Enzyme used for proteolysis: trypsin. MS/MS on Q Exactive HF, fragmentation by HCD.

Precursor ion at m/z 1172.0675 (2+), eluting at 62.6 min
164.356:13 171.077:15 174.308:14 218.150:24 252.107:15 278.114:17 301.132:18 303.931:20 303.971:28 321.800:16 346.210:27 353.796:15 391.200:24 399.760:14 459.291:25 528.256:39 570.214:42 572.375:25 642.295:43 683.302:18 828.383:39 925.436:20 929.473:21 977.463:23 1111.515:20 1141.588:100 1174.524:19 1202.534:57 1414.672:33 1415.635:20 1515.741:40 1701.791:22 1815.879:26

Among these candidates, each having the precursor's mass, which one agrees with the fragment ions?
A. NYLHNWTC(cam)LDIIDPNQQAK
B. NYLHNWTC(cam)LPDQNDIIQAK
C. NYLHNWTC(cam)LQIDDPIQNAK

B

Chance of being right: 0.99
Ion assignments: 218.150 (y(2)), 252.107 (int HN), 278.114 (b(2)), 301.132 (int NW), 346.210 (y(3)), 391.200 (b(3)), 459.291 (y(4)), 528.256 (b(4)), 570.214 (int PDQND), 572.375 (y(5)), 642.295 (b(5)), 683.302 (int PDQNDI), 828.383 (b(6)), 1141.588 (y(10)), 1202.534 (b(9)), 1414.672 (y(12)), 1515.741 (y(13)), 1815.879 (y(15))